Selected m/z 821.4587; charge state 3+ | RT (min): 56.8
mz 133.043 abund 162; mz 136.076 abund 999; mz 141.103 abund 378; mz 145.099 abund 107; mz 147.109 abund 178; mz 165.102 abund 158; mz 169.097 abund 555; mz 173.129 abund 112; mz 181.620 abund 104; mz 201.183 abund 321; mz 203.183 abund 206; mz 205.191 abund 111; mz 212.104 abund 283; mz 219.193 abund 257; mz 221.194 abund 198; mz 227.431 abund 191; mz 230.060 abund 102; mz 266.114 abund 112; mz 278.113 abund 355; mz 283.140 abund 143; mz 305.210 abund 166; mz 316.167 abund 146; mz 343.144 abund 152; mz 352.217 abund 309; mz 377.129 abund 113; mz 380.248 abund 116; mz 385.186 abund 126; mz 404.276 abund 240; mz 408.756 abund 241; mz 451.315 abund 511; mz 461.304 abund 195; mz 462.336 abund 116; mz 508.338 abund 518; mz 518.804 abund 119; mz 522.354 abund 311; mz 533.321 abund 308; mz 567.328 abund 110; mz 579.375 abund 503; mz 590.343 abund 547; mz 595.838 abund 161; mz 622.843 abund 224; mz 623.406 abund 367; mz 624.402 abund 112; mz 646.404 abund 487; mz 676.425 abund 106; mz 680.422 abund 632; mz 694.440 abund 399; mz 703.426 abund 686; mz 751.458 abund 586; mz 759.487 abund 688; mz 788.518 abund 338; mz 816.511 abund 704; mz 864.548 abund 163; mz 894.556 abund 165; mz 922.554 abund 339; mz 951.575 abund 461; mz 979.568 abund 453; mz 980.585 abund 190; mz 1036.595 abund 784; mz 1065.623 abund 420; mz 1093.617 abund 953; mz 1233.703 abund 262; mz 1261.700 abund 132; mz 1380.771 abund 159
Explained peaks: 451.315 [y1 +K[iTRAQ8plex]]; 522.354 [y2 +A]; 623.406 [y3 +T]; 694.440 [y4 +A]; 894.556 [y6 +SL]; 404.276 [b1 +[iTRAQ8plex]-V]; 590.343 [b2 +E[Carbamidomethyl]]; 703.426 [b3 +L]; 816.511 [b4 +L]; 979.568 [b5 +Y]; 1093.617 [b6 +N]; 1261.700 [b8 +PA]; 676.425 [y4-H2O]; 1036.595 [y7-H2O]; 788.518 [a4]; 951.575 [a5]; 1065.623 [a6]; 1233.703 [a8]; 283.140 [internal NPA]; 133.043 [imm C(cam)]; 136.076 [imm Y]; 305.210 [whole tag]
Match: [iTRAQ8plex]-VE[Carbamidomethyl]LLYNPAFC[Carbamidomethyl]SLATAK[iTRAQ8plex]
Estimated confidence: fair
Not ruled out: none
Precursor neutral mass: 2461.354 Da

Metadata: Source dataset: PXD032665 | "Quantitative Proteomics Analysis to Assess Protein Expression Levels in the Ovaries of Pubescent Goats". Sample: Capra hircus. Sample details: strain: Anhui white goat; material: ovary; itraq mix: prepubertal and pubertal ovaries. Proteins were digested with trypsin. Measured on Q Exactive HF.